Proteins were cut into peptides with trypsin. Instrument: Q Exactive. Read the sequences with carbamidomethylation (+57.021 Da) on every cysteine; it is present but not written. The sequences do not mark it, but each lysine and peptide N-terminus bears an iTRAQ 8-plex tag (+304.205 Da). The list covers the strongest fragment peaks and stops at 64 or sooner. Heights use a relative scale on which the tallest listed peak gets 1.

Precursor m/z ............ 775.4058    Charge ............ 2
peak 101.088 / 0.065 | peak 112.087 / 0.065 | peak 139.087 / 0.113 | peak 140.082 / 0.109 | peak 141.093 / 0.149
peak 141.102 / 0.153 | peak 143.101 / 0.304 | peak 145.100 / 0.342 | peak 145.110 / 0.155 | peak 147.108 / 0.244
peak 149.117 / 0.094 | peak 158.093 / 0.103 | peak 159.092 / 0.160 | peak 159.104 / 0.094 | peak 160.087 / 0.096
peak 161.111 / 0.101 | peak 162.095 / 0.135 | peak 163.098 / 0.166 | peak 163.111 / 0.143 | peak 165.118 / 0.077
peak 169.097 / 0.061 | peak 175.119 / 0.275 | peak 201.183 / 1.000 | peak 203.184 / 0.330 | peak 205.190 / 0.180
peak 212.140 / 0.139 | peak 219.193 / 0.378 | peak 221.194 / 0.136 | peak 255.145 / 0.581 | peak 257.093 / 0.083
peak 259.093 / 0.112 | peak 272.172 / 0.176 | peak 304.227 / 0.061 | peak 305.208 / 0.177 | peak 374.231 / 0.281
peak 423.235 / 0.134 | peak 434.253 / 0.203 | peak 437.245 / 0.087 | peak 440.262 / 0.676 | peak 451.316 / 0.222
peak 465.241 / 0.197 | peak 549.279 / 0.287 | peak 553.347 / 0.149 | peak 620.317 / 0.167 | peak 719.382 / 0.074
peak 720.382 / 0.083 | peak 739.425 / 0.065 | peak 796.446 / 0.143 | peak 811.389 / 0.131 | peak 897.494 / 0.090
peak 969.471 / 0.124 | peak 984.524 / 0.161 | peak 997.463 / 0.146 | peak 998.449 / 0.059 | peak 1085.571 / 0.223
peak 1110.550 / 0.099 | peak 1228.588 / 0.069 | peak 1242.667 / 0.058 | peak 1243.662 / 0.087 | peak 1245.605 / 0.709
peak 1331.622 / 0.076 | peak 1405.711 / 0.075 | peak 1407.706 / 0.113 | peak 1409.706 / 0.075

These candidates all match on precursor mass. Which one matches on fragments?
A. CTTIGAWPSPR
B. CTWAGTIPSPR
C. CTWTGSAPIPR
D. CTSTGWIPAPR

Answer: D (CTSTGWIPAPR). Tally of matched b and y ions: 5 for A, 5 for B, 7 for C and 13 for D.

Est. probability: 0.99
Matched peaks: 175.119 is y1 | 272.172 is y2 | 440.262 is y4 | 553.347 is y5 | 739.425 is y6 | 796.446 is y7 | 897.494 is y8 | 984.524 is y9 | 1085.571 is y10 | 465.241 is b1 | 811.389 is b5 | 997.463 is b6 | 1110.550 is b7 | 158.093 is y1-NH3 | 255.145 is y2-NH3 | 423.235 is y4-NH3 | 437.245 is a1 | 969.471 is a6 | 112.087 is imm R-NH3 | 159.092 is imm W